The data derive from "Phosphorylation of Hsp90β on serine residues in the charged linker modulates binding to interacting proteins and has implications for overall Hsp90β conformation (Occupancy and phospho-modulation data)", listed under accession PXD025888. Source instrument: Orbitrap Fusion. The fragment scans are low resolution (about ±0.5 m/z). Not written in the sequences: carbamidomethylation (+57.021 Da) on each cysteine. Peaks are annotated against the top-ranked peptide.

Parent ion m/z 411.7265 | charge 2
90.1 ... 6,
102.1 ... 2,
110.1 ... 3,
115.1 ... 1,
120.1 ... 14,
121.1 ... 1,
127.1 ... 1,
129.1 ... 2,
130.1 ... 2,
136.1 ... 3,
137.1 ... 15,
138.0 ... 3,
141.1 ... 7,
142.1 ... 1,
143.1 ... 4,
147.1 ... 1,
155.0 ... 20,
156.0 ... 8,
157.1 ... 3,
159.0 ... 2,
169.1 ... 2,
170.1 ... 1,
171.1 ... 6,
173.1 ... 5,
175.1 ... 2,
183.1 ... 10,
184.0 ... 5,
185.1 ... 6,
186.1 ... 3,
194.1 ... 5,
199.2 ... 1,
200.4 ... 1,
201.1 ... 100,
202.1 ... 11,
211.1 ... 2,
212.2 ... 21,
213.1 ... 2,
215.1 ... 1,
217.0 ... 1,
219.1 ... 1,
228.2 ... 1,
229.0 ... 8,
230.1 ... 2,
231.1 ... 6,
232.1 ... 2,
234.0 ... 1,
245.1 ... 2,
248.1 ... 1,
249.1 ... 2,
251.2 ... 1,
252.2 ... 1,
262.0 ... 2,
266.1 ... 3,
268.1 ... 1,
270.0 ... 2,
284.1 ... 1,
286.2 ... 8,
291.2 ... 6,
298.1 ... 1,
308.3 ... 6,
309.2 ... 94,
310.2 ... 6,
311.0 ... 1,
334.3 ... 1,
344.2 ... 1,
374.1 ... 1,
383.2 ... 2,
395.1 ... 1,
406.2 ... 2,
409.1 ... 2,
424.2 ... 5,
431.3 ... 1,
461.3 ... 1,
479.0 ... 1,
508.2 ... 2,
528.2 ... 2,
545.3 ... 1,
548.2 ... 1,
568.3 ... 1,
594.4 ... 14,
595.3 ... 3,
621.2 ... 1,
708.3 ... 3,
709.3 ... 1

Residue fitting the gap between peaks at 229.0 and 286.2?
A gap of 57.2 fits glycine (G), residue mass 57.0.

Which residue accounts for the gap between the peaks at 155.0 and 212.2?
Taking the difference yields 57.2, in agreement with glycine (G), residue mass 57.0.

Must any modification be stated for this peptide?
Yes. Modification list: a heavy SILAC label on K8.

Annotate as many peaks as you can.
155.0 y1
212.2 y2
309.2 y3
424.2 y4
594.4 y6
229.0 b2
286.2 b3
137.1 y1-H2O
194.1 y2-H2O
291.2 y3-H2O
201.1 a2
595.3 y6 isotope

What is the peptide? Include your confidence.
DLGLDPGK[Label:13C(6)15N(2)] (very high, 99%)

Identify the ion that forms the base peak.
m/z 201.1 is a2: the first 2 residues (DL), charge 1+, minus CO.